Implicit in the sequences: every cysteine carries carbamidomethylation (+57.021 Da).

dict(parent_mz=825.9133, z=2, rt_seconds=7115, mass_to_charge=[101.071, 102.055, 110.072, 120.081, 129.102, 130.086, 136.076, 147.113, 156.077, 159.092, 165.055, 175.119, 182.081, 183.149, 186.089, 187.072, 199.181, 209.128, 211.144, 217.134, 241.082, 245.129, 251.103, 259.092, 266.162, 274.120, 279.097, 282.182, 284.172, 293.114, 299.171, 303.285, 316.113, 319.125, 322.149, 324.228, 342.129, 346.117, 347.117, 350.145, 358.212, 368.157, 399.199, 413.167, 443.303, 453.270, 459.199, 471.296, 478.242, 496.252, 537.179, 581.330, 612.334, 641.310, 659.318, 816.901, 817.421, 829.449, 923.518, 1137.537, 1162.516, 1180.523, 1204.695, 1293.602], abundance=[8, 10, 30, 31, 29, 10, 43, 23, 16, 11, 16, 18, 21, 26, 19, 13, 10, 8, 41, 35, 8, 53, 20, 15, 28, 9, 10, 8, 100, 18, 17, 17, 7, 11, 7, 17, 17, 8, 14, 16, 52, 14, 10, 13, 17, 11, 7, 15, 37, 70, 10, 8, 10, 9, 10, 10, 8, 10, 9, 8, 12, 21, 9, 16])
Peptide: FPLIEQTYYPN[Deamidated]HK
Probability: 99%
Modified residues: deamidation on N11
Elemental formula: C79H111N17O22
Theoretical neutral mass: 1649.8090 Da
Error: +1.9 ppm
Backbone bonds with an ion: 9 of 12
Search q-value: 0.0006
Source protein: Synapsin-2 (SYN2, Q92777)
Order taken from the database: F1-P2, E5-T7
Interpreted peaks:
* 147.113 = y1
* 284.172 = y2
* 399.199 = y3
* 496.252 = y4
* 659.318 = y5
* 1180.523 = y9
* 1293.602 = y10
* 245.129 = b2
* 358.212 = b3
* 471.296 = b4
* 829.449 = b7
* 129.102 = y1-H2O
* 130.086 = y1-NH3
* 266.162 = y2-H2O
* 478.242 = y4-H2O
* 1162.516 = y9-H2O
* 217.134 = a2
* 443.303 = a4
* 816.901 = parent-H2O 2+
* 183.149 = internal PL-CO
* 211.144 = internal PL
* 324.228 = internal PLI
* 350.145 = internal PN[Deamidated]H
* 453.270 = internal PLIE
* 581.330 = internal PLIEQ
* 101.071 = imm Q
* 102.055 = imm E
* 110.072 = imm H
* 120.081 = imm F
* 136.076 = imm Y

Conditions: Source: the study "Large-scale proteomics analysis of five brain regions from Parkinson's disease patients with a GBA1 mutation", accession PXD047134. Source organism: Homo sapiens. Recorded for this sample: material: brain tissue; clinical group: control. Protein cleavage by trypsin. Fragmentation: HCD; instrument: Q Exactive HF.